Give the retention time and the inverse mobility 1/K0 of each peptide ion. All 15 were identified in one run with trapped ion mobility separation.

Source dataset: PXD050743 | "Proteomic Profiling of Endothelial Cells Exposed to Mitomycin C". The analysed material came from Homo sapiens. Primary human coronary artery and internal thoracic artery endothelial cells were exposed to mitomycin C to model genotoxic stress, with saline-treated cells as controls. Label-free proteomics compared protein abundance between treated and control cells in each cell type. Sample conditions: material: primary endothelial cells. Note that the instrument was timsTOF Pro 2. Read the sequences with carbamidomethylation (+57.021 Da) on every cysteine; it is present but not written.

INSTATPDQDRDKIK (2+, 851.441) RT 8.0 min; 1/K0 = 1.073
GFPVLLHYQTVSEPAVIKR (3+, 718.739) RT 42.9 min; 1/K0 = 0.953
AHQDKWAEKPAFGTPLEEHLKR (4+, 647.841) RT 22.0 min; 1/K0 = 0.919
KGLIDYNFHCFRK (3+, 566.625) RT 24.8 min; 1/K0 = 0.800
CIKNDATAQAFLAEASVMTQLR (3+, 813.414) RT 55.3 min; 1/K0 = 1.088
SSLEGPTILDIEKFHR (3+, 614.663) RT 40.2 min; 1/K0 = 0.833
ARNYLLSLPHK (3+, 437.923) RT 22.9 min; 1/K0 = 0.730
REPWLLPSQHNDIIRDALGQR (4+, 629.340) RT 43.0 min; 1/K0 = 0.869
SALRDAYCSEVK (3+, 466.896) RT 13.2 min; 1/K0 = 0.746
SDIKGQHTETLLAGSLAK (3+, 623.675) RT 22.2 min; 1/K0 = 0.916
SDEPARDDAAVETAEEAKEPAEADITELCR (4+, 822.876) RT 32.3 min; 1/K0 = 1.036
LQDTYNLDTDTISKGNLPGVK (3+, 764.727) RT 35.1 min; 1/K0 = 0.929
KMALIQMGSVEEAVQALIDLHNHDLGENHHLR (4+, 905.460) RT 59.7 min; 1/K0 = 1.069
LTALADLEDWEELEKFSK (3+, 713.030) RT 56.8 min; 1/K0 = 0.920
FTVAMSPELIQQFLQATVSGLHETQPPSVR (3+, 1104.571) RT 63.8 min; 1/K0 = 1.207